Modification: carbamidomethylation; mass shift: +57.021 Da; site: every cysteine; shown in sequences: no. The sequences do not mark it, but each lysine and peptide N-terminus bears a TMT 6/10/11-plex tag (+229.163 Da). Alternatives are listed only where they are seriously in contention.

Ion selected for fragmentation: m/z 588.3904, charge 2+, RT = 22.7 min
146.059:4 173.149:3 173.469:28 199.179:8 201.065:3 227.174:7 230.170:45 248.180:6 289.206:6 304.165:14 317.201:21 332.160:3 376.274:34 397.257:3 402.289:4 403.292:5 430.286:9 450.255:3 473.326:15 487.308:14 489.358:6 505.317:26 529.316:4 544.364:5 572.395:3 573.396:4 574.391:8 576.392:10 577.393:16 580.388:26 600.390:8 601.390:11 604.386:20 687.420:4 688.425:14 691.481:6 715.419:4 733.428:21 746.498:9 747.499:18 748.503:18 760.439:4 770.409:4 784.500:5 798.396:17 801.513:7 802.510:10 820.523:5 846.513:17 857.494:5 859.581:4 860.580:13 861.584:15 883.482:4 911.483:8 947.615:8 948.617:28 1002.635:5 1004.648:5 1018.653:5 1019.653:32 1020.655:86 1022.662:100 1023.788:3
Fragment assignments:
376.27  y1 +K
489.36  y2 +I
576.39  y3 +S
746.50  y5 +GL
859.58  y6 +L
317.20  b1 +S
430.29  b2 +L
487.31  b3 +G
600.39  b4 +L
687.42  b5 +S
289.21  a1
402.29  a2
572.40  a4
230.17  intact tag
Sequences that fit:
1) SLGLSIK: 0.90
Molecular formula: C48[13C]8H100N10[15N]2O14
Monoisotopic mass: 1174.7691 Da
Mass error: -2.4 ppm
Matched intensity: 20%
Backbone bonds with an ion: 6 of 6
Protein: Plasma membrane ATPase (CTHT_0008510, G0S027)
Species: Chaetomium thermophilum
Precursor neutral mass: 1174.766 Da
Order not fixed by the main ion series: none

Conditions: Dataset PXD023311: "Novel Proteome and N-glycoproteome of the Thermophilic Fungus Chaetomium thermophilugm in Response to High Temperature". Derived from Thermochaetoides thermophila. Experimental condition: strain: CGMCC 3.17990; material: mycelium; medium: CCM medium; time: 3 days growth; temperature: 30, 50 and 55 °C mixed in one TMT set; fraction: 9. Protein cleavage by trypsin. Acquisition details: instrument Q Exactive Plus, fragmentation HCD.